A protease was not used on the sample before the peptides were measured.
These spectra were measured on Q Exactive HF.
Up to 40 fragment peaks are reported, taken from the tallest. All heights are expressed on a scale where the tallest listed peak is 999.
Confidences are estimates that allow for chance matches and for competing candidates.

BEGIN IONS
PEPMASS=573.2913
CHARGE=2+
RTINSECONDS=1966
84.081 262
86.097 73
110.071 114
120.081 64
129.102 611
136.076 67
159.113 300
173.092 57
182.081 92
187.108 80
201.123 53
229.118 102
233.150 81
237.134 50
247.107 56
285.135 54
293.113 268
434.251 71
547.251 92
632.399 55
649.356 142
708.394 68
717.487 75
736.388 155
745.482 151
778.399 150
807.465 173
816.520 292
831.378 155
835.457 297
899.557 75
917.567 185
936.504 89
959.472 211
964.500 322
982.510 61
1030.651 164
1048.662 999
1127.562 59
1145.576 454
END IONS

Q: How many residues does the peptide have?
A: A total of 9 residues.

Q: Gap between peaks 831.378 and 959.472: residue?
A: The gap comes to 128.094. The residue that fits is lysine (K), residue mass 128.095.

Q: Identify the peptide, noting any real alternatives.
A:
1) SVKHFHVEY - confident, 99%

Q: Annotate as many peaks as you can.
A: [(182.081, "y1"), (547.251, "y4"), (831.378, "y6"), (959.472, "y7"), (187.108, "b2"), (736.388, "b6"), (835.457, "b7"), (964.500, "b8"), (293.113, "y2-H2O"), (434.251, "b4-H2O"), (159.113, "a2"), (708.394, "a6"), (807.465, "a7"), (936.504, "a8"), (1145.576, "p"), (84.081, "Imm-K-NH3"), (110.071, "Imm-H"), (120.081, "Imm-F"), (136.076, "Imm-Y")]

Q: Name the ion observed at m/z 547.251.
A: m/z 547.251 is identified as y4, representing the last 4 residues (HVEY), charge 1+.